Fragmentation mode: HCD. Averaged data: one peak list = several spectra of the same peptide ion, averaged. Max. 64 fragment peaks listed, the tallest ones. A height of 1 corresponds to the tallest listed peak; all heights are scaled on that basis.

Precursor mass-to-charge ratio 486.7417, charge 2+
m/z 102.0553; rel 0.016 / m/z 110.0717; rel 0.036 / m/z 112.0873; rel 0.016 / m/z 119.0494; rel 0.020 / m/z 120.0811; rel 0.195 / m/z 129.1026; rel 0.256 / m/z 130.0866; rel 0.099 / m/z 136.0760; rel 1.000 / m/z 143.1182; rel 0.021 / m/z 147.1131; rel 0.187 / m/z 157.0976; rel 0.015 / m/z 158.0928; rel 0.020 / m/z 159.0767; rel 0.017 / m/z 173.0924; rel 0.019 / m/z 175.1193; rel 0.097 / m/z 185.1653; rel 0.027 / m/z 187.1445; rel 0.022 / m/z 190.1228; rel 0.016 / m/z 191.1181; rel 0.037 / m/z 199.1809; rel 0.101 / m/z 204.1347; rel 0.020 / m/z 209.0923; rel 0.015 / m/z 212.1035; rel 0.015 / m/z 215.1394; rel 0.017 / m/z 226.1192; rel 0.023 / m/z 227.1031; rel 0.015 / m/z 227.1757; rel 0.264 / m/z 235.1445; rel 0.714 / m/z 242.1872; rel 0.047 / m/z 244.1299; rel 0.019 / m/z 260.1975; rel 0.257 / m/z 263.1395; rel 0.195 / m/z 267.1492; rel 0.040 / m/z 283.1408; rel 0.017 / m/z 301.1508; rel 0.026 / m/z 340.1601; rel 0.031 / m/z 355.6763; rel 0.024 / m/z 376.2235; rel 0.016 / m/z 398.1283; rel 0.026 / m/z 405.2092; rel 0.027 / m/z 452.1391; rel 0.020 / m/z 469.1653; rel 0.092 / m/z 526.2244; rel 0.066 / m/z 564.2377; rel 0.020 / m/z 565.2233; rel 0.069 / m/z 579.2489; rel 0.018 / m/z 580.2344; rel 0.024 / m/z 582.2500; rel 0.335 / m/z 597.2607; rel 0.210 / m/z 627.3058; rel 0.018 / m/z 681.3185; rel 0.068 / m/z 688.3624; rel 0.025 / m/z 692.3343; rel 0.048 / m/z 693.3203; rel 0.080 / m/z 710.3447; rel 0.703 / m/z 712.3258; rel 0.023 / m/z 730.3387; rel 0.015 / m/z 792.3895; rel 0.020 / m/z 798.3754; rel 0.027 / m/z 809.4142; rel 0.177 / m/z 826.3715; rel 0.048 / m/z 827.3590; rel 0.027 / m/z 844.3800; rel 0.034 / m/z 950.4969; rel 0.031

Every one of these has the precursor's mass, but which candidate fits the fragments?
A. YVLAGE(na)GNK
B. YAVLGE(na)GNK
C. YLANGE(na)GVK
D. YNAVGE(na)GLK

Option A. Matched b and y ions stand at 11 for A, 6 for B, 4 for C and 6 for D.

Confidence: 99%
Labelled peaks: 147.1131 (y1) | 526.2244 (y5) | 597.2607 (y6) | 710.3447 (y7) | 355.6763 (y7^2) | 809.4142 (y8) | 405.2092 (y8^2) | 263.1395 (b2) | 376.2235 (b3) | 712.3258 (b7) | 826.3715 (b8) | 129.1026 (y1-H2O) | 130.0866 (y1-NH3) | 244.1299 (y2-NH3) | 301.1508 (y3-NH3) | 579.2489 (y6-H2O) | 580.2344 (y6-NH3) | 692.3343 (y7-H2O) | 693.3203 (y7-NH3) | 792.3895 (y8-NH3) | 235.1445 (a2) | 798.3754 (a8) | 136.0760 (imm(Y))